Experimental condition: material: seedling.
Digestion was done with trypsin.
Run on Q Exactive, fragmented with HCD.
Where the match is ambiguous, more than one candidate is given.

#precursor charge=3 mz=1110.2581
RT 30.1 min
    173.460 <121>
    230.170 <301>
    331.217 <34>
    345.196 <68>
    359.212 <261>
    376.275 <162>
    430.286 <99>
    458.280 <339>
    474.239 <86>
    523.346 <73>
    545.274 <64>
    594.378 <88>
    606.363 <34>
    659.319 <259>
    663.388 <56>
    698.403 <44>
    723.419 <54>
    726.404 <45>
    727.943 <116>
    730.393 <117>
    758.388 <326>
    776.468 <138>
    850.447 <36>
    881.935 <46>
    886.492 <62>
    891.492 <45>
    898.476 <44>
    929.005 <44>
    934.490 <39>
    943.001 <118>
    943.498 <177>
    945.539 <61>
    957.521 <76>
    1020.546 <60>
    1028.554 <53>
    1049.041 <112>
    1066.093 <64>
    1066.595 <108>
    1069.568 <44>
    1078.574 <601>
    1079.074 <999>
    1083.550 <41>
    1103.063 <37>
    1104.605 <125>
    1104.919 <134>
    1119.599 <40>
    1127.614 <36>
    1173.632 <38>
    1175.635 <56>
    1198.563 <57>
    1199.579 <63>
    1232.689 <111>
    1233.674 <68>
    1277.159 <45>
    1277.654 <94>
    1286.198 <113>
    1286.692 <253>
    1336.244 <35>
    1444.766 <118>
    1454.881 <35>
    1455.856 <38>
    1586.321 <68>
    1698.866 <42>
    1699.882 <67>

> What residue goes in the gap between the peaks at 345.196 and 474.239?
It works out to 129.043, which fits glutamate (E) (residue mass 129.043).

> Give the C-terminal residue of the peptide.
Lysine (K)

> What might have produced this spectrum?
(tmt)-DEANVPEVDLESK(tmt)PDLVEDLGTEK(tmt)
Confidence: near certain

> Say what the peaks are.
b5 (758.388) | intact tag (230.170) | b4 (659.319) | y19²⁺+i (1286.692) | b13²⁺+i (943.498) | y1 (376.275) | y5 (776.468) | b13²⁺ (943.001) | y11 (1444.766) | a5 (730.393) | y19²⁺ (1286.198) | b15²⁺ (1049.041) | y9 (1232.689) | y15²⁺+i (1066.595) | b19²⁺+i (1277.654) | b2 (474.239) | b1 (345.196) | b3 (545.274) | y15²⁺ (1066.093) | y7 (1020.546) | b9 (1198.563) | y4 (663.388) | b19²⁺ (1277.159) | y6 (891.492) | b8 (1083.550) | y8 (1119.599) | b13-NH3²⁺ (934.490) | y3 (606.363)